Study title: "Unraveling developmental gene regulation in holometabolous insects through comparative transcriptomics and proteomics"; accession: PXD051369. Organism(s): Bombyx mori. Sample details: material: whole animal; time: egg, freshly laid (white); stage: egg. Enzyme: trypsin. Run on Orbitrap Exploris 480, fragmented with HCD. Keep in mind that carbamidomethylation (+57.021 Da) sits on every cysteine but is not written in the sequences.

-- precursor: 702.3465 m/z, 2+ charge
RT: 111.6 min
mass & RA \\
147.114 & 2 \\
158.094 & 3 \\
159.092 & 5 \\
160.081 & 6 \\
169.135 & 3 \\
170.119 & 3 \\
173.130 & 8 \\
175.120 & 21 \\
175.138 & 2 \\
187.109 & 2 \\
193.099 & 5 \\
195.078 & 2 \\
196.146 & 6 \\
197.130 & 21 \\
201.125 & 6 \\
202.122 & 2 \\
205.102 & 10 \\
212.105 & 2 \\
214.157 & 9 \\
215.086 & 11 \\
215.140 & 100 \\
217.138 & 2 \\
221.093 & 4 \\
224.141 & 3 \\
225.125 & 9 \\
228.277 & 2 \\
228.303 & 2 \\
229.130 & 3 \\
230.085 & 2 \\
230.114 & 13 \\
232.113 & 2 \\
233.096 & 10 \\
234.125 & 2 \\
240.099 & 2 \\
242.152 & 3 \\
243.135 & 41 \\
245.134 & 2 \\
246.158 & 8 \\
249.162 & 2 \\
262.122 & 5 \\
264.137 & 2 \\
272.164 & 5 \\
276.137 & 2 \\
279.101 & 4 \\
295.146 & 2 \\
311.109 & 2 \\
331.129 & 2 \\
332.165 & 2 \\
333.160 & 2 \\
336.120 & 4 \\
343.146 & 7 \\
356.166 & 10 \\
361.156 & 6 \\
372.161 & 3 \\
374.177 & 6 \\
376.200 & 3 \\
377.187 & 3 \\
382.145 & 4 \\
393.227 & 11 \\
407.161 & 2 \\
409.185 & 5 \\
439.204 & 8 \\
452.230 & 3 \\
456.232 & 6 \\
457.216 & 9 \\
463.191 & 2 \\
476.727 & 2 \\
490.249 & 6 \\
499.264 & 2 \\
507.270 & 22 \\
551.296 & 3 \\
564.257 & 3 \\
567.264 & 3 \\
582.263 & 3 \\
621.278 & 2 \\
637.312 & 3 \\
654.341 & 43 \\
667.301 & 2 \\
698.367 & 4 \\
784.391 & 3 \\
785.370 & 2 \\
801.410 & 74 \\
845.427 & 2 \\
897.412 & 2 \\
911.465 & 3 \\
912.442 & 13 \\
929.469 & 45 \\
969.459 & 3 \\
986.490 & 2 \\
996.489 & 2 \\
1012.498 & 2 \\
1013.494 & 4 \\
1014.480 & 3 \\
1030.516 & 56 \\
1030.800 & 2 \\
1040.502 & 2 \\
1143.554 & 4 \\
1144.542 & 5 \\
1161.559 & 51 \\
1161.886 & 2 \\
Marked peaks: {"a2": 215.140, "y6": 801.410, "y8": 1030.516, "y9": 1161.559, "y7": 929.469, "y5": 654.341, "b2": 243.135, "y4": 507.270, "y1": 175.120, "y7-NH3": 912.442, "internal-TQ": 230.114, "internal-MT-H2O": 215.086, "y3": 393.227, "internal-MT-CO": 205.102, "internal-MT": 233.096, "b3-H2O": 356.166, "b4-H2O": 457.216, "b2-H2O": 225.125, "y2": 246.158, "internal-MTQ-H2O": 343.146, "internal-MTQ": 361.156, "y4-NH3": 490.249, "b3": 374.177, "y9-NH3": 1144.542, "internal-FN": 262.122, "y8-NH3": 1013.494, "y9-H2O": 1143.554, "y5-NH3": 637.312, "internal-TQF": 377.187, "y1-NH3": 158.094, "y2-NH3": 229.130, "y3-NH3": 376.200, "internal-TQ-H2O": 212.105, "internal-FF": 295.146, "y8-H2O": 1012.498, "internal-IM-CO": 217.138, "internal-TQ-CO": 202.122, "internal-FN-CO": 234.125, "internal-NFA": 333.160, "internal-QF": 276.137, "internal-IM": 245.134}
Shortlist:
- Q[Deamidated]IMTQFFNFAR, 0.99
Modified residues: deamidation on Q1
Precursor mass error: +5.8 ppm
Bonds covered: 9 of 10
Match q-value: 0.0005
Measured neutral mass: 1402.678 Da
Order taken from the database: Q1-I2